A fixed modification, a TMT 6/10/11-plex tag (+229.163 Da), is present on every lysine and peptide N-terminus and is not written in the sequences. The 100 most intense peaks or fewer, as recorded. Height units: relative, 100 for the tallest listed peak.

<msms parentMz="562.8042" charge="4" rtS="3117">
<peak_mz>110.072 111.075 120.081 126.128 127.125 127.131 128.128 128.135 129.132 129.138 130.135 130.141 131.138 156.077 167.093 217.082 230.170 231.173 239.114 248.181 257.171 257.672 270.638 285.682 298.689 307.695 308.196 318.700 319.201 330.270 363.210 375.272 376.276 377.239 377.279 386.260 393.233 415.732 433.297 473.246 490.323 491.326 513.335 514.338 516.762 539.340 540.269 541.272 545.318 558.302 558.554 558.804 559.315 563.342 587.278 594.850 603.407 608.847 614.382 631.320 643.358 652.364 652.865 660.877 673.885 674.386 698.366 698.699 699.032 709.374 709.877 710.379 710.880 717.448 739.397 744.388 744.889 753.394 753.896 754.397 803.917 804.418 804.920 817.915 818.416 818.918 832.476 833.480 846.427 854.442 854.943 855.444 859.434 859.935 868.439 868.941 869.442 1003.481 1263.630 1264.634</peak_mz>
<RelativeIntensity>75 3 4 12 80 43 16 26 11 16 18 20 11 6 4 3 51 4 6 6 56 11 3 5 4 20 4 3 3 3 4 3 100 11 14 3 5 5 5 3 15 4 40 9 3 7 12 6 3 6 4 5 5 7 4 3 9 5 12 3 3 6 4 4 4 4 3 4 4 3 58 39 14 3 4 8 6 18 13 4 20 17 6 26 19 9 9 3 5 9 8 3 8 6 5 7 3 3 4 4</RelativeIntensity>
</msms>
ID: FIINDREVSDSETHK
Confidence in the match: secure
Chemical formula: C92[13C]8H160N24[15N]2O32 | Error: -1.1 ppm | Share of listed intensity explained: 83% | Bonds covered: 13 of 14 | Protein: Myomesin 2 (MYOM2, F7AS17) | Protein positions: 1049-1063 | Observed mass: 2247.188 Da
Matched peaks: 110.072: imm(H); 111.075: imm(H) iso1; 120.081: imm(F); 126.128: tag reporter; 127.125: tag reporter; 127.131: tag reporter; 128.128: tag reporter; 128.135: tag reporter; 129.132: tag reporter; 129.138: tag reporter; 130.135: tag reporter; 130.141: tag reporter; 131.138: tag reporter; 217.082: internal SE; 230.170: cleaved tag; 231.173: cleaved tag iso1; 239.114: internal TH; 257.171: y2^2; 257.672: y2^2 iso1; 298.689: y3-H2O^2; 307.695: y3^2; 308.196: y3^2 iso1; 363.210: y4-H2O^2; 376.276: y1; 377.239: b1; 377.279: y1 iso1; 415.732: y5^2; 473.246: y6^2; 490.323: b2; 491.326: b2 iso1; 513.335: y2; 514.338: y2 iso1; 516.762: y7^2; 558.302: prec-H2O^4; 558.554: prec-NH3^4; 558.804: prec-NH3^4 iso1; 559.315: b7^2; 603.407: b3; 608.847: b8^2; 614.382: y3; 643.358: b9-H2O^2; 652.364: b9^2; 652.865: b9^2 iso1; 709.877: b10^2; 710.379: b10^2 iso1; 710.880: b10^2 iso2; 717.448: b4; 744.388: b11-H2O^2; 744.889: b11-H2O^2 iso1; 753.394: b11^2; 753.896: b11^2 iso1; 754.397: b11^2 iso2; 817.915: b12^2; 818.416: b12^2 iso1; 818.918: b12^2 iso2; 832.476: b5; 833.480: b5 iso1; 859.434: b13-H2O^2; 859.935: b13-H2O^2 iso1; 868.439: b13^2; 868.941: b13^2 iso1; 869.442: b13^2 iso2

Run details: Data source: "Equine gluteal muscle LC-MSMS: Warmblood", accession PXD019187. The sample originates from Equus caballus. The sample: strain: Warmblood; material: gluteus medius muscle; mixed groups: myofibrillar myopathy and control horses in one TMT10 set; extract: RIPA buffer protein extract, tryptic peptides. The digesting enzyme was trypsin. The instrument used was Q Exactive HF.